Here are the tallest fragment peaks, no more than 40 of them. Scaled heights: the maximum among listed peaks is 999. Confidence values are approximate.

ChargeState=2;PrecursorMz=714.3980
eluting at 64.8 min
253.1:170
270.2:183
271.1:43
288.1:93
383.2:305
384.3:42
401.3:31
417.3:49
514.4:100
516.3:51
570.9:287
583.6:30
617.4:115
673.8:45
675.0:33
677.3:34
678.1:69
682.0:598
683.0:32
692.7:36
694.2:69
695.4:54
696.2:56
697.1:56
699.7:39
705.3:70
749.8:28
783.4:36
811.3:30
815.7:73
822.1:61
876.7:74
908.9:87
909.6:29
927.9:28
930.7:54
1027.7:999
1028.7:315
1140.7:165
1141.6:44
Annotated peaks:
417.3 y3 +EIR
516.3 y4 +V
617.4 y5 +T
815.7 y7 +VV
930.7 y8 +D
1027.7 y9 +P
514.4 y9^2
570.9 y10^2 +L
288.1 b2 +WT
401.3 b3 +L
811.3 b7
383.2 b3-H2O
270.2 b2-H2O or y2-H2O
1140.7 y10 or b10
384.3 b3-H2O isotope
1028.7 y9 isotope
Candidates:
  WTLPDVVTVEIR (0.99)
Modifications: none | Theoretical neutral mass: 1426.7820 Da | Precursor error: -0.4 ppm | Bonds covered: 7 of 11 | Source protein: Pentacotripeptide-repeat region of PRORP domain-containing protein (Tb10.389.0260, Q388S7) | Species: Trypanosoma brucei | Neutral mass: 1426.781 Da

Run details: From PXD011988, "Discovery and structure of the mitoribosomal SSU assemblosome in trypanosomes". Material from Trypanosoma brucei brucei TREU927 was analysed. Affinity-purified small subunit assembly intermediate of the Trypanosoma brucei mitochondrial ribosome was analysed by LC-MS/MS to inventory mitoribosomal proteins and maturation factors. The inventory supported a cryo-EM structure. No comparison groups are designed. Sample conditions: strain: TREU927; material: affinity-purified mitoribosomal small subunit assembly intermediate. The protein sample was treated with trypsin for digestion. Recorded on LTQ Orbitrap Elite. Fragment masses are of low resolution, good to about 0.5 m/z.